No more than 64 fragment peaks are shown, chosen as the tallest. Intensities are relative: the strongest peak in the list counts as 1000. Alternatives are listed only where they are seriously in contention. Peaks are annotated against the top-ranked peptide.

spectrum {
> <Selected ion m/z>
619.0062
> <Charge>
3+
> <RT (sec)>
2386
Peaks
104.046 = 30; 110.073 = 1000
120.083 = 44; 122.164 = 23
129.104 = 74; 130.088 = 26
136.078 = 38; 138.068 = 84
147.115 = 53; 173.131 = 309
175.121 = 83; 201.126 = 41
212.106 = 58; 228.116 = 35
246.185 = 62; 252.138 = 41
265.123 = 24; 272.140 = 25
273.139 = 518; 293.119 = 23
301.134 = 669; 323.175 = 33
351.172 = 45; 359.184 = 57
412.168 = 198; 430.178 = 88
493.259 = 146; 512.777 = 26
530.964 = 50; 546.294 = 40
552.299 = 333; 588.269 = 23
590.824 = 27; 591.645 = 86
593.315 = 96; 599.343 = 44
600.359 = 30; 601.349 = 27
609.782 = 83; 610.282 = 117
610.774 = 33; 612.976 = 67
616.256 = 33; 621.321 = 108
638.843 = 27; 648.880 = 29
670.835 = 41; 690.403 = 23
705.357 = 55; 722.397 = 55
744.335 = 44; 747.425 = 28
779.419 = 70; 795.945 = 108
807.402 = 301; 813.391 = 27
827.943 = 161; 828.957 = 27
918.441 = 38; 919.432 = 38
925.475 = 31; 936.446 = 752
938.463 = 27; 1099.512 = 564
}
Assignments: y1 +K (147.115), y2 +V (246.185), y5 +GNE (546.294), y9++ (493.259), y11++ +VI (599.343), y12++ +V (648.880), y13++ +M[Oxidation] (722.397), y14++ +N (779.419), y15++ +P (827.943), y15+++ (552.299), b2 +SI (201.126), y1-H2O (129.104), y1-NH3 (130.088), y11-NH3++ (590.824), y15-CH4SO++ (795.945), a2 (173.131)
Best hit: SIPNM[Oxidation]VVIRPADGNEVK [90%]
Precursor error: +16.1 ppm
Intensity explained: 21%
Cleavages seen: 9 of 16
Protein: Transketolase (tkt, A0A1D2K664)
Location: 483-499
Taxon: Brochothrix thermosphacta
Residues whose order the peaks leave open: S1-I2, V7-I8, R9-D12, G13-E15
Further peaks fit a co-eluting peptide: HYEWQGFNR (2+), giving y1 (175.121), b2 (301.134), b3 (430.178), y5 (621.321), y6 (807.402), y7 (936.446), y8 (1099.512)

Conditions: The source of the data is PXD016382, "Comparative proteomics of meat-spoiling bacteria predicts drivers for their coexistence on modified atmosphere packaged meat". The sample: material: bacterial cells; medium: meat simulation medium; time: exponential growth phase. The sample was digested using trypsin. Fragmentation: HCD; instrument: Q Exactive HF-X.